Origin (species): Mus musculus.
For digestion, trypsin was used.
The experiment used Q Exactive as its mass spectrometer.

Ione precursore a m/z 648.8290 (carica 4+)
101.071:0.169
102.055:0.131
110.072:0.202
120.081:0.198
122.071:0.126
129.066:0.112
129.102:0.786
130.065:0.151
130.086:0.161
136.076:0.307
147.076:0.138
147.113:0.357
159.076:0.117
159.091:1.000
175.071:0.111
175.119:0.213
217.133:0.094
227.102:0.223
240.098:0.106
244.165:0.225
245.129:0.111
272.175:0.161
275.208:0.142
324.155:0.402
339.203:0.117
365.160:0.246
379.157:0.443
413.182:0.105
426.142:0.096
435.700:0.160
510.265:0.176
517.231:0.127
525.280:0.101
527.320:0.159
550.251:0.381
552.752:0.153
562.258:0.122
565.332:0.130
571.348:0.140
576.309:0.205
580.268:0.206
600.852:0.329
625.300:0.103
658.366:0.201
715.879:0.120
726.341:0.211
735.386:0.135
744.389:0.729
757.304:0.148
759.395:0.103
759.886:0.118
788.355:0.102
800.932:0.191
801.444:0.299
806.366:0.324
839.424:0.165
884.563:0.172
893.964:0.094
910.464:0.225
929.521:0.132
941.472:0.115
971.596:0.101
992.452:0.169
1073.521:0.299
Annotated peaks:
mz,ion
101.071,a1
102.055,imm. E
129.102,y1-H2O
130.086,y1-NH3
147.113,y1
159.091,imm. W
240.098,b2-NH3
275.208,y2
324.155,internal PPE
413.182,internal PEW
550.251,internal PPEPE
562.258,b5-H2O
565.332,y11(2+)
580.268,b5
658.366,y13(2+)
715.879,y14(2+)
735.386,y15-H2O(2+)
744.389,y15(2+)
788.355,b7-H2O
800.932,y16(2+)
806.366,b7
884.563,y8
893.964,y17(2+)
971.596,y9
992.452,b8
Best candidate: QQPPEPEWIGDGEGTSPADKVVKK 90%
PTMs: none
Calculated monoisotopic mass: 2591.2867 Da
Precursor error: +0.1 ppm
Share of listed intensity explained: 49%
Backbone bonds with an ion: 11 of 23
Residues the ladder does not order: Q1-E5, P6-E7, G12-E13, G14-T15, P17-V22